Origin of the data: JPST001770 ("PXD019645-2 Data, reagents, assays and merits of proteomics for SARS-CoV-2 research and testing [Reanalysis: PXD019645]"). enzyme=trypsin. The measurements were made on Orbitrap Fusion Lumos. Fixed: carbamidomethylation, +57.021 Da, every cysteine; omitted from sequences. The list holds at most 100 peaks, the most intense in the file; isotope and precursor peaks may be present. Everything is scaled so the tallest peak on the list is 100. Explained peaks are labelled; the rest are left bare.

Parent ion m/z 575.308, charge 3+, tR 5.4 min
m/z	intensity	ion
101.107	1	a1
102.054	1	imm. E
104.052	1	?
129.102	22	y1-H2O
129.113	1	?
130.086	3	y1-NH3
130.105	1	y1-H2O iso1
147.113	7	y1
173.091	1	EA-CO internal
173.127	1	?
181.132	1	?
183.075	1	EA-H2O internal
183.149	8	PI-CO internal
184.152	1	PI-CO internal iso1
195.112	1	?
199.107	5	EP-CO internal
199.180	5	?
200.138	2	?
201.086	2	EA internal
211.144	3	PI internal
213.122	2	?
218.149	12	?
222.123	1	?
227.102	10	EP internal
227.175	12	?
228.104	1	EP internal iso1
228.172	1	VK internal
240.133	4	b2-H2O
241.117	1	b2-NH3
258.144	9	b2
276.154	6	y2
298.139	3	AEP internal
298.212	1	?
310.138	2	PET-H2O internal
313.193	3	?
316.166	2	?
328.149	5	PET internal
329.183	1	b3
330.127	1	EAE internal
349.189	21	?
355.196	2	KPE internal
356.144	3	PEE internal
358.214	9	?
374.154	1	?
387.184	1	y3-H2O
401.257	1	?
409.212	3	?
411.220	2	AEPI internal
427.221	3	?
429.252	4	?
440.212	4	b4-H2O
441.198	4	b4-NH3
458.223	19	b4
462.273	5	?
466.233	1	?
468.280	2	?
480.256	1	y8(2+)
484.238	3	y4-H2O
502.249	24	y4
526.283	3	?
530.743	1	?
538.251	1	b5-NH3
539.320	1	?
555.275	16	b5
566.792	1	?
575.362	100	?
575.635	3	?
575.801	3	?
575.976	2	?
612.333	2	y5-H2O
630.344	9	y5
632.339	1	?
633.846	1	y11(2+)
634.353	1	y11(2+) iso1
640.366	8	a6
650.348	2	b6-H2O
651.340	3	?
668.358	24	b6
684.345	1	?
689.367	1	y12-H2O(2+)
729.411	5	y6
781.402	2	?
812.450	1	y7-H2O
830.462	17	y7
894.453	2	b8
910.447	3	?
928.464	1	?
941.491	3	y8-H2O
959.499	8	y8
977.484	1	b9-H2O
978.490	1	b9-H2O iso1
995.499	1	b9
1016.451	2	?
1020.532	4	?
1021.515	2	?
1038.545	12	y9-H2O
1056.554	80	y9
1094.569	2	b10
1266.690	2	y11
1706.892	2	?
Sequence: KEAEPIPETVKPEEK
Certainty: almost certain, 99%
Mods: none | Molecular formula: C76H126N18O27 | Bonds covered: 12 of 14 | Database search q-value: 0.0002 | Neutral mass: 1722.902 Da